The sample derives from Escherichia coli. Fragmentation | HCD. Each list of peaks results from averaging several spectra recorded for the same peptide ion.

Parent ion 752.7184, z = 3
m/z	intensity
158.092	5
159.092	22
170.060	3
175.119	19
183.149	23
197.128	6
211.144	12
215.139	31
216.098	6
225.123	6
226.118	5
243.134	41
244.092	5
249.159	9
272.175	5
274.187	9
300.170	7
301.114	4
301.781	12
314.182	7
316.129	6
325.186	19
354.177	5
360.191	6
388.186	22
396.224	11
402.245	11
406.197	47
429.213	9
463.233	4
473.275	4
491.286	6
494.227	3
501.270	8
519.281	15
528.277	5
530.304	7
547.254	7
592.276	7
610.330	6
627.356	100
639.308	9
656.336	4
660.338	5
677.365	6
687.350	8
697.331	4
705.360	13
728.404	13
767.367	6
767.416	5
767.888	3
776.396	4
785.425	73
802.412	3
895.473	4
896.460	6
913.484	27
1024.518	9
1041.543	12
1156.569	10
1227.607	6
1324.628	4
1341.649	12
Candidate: ELYLWPINADQQGTPQQVR
ID confidence: 99%
PTMs: none | Calculated mass: 2255.1335 Da
Matched peaks: 158.092 y1-NH3, 159.092 imm. W, 175.119 y1, 183.149 int PI-CO, 211.144 int PI, 215.139 a2, 216.098 int DQ-CO, 225.123 b2-H2O, 226.118 int PQ, 243.134 b2, 244.092 int DQ, 272.175 int LW-CO, 274.187 y2, 300.170 int LW, 301.114 int NAD, 314.182 y5^2, 325.186 int PIN, 354.177 int PQQ, 388.186 b3-H2O, 396.224 int PINA, 402.245 y3, 406.197 b3, 463.233 int YLW, 491.286 a4, 501.270 b4-H2O, 519.281 b4, 530.304 y4, 610.330 y5-NH3, 627.356 y5, 639.308 int PINADQ, 677.365 a5, 687.350 b5-H2O, 705.360 b5, 728.404 y6, 767.416 y7-H2O, 767.888 y14-NH3^2, 776.396 y14^2, 785.425 y7, 802.412 b6, 895.473 y8-H2O, 896.460 y8-NH3, 913.484 y8, 1024.518 y9-NH3, 1041.543 y9, 1156.569 y10, 1227.607 y11, 1324.628 y12-NH3, 1341.649 y12